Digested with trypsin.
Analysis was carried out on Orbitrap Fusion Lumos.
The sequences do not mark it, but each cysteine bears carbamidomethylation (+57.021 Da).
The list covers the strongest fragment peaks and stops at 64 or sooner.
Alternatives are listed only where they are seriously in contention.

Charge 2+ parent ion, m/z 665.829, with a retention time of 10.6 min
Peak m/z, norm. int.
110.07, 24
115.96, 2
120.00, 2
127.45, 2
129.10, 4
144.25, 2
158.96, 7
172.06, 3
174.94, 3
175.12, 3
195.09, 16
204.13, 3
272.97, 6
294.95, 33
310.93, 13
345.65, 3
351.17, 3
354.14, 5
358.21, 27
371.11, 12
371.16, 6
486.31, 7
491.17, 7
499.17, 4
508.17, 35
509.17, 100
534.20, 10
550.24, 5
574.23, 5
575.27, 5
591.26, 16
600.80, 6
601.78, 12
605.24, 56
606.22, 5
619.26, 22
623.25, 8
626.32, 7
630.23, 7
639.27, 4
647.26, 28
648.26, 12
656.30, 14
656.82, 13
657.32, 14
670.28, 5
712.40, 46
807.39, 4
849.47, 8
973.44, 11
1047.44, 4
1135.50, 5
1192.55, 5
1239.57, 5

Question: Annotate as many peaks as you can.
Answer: 204.13 y2 | 358.21 y4 | 486.31 y5 | 712.40 y7 | 849.47 y8 | 354.14 b3 | 619.26 b5 | 973.44 b8 | 129.10 y1-18 | 591.26 a5 | 656.82 p-18^2+ | 657.32 p-17^2+ | 110.07 immonium H

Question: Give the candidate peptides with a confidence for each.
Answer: (-17.03)-QQNQHPEKPGGK, probability 99%